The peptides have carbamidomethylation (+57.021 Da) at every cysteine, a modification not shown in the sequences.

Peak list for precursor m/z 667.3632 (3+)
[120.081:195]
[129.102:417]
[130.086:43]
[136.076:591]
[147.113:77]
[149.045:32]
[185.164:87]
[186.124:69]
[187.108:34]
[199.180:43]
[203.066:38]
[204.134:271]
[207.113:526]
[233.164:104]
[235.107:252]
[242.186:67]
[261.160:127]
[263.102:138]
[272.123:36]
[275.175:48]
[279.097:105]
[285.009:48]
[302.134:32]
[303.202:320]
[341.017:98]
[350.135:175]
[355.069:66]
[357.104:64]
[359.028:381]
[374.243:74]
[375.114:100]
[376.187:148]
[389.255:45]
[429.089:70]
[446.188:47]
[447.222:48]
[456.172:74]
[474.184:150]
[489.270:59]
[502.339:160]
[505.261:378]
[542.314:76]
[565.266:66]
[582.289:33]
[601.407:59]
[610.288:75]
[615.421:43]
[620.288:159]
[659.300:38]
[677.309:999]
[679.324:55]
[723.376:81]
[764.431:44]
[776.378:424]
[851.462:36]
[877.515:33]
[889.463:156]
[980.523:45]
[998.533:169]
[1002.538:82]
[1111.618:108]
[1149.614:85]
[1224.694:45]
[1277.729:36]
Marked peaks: 147.113 is y1, 204.134 is y2, 303.202 is y3, 505.261 is y5, 620.288 is y6, 677.309 is y7, 776.378 is y8, 889.463 is y9, 1002.538 is y10, 1149.614 is y11, 235.107 is b2, 350.135 is b3, 610.288 is b5, 723.376 is b6, 851.462 is b7, 998.533 is b8, 1111.618 is b9, 1224.694 is b10, 129.102 is y1-H2O, 130.086 is y1-NH3, 186.124 is y2-H2O, 187.108 is y2-NH3, 302.134 is y6-NH3²⁺, 659.300 is y7-H2O, 980.523 is b8-H2O, 207.113 is a2, 582.289 is a5, 203.066 is int. DS, 233.164 is int. FL-CO, 242.186 is int. LK, 261.160 is int. FL, 263.102 is int. DF, 272.123 is int. VGD, 279.097 is int. YD, 374.243 is int. FLL, 375.114 is int. GDSD, 376.187 is int. DFL, 389.255 is int. LKF, 489.270 is int. DFLL, 502.339 is int. FLLK, 120.081 is imm(F), 136.076 is imm(Y)
Interpretation: AYDFLLKFLLVGDSDVGK
Certainty: confident, 99%
Alternatives: -
PTMs: none
Error: +0.6 ppm
Cleavages seen: 14 of 17
Protein match: Ras-related protein Rab-40B (RAB40B, Q12829)
Location: 10-27
Protein's organism: Homo sapiens

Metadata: The sample was prepared from Homo sapiens. Digestion protease: trypsin. Fragmentation method: HCD.